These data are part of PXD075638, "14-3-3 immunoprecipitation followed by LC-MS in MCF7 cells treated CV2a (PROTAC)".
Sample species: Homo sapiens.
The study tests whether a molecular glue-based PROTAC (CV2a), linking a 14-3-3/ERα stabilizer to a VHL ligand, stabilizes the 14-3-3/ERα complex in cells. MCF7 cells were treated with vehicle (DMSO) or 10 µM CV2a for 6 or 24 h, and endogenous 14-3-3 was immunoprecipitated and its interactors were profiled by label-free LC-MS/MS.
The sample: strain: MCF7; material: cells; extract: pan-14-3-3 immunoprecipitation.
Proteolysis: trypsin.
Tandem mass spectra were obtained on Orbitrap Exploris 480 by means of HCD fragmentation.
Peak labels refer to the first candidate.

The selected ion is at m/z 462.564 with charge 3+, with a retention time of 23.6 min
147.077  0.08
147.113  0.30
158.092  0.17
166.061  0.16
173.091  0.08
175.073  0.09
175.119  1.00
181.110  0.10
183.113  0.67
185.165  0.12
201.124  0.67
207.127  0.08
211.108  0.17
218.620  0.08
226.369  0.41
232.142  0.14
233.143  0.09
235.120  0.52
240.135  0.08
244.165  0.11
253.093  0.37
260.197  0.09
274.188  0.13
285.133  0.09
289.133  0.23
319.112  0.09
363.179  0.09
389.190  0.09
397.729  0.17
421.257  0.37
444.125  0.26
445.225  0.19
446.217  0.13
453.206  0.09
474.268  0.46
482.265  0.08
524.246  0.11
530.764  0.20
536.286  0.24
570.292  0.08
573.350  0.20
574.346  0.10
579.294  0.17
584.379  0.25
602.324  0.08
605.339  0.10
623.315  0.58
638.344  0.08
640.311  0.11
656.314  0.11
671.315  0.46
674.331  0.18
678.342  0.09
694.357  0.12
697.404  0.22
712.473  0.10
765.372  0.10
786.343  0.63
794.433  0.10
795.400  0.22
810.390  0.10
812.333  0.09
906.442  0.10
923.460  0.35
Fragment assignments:
175.119 y1
274.188 y2
421.257 y3
536.286 y4
623.315 y5
694.357 y6
795.400 y7
923.460 y8
530.764 y9++
579.294 y10++
158.092 y1-NH3
906.442 y8-NH3
570.292 y10-H2O++
211.108 b2-H2O
445.225 b4-H2O
674.331 b6-H2O
201.124 a2
363.179 internal PHQ
Top hit: EVPHQTASDFVR (prob. 99%)
Monoisotopic mass: 1384.6735 Da; Bond coverage: 10 of 11; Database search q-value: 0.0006; Precursor neutral mass: 1384.670 Da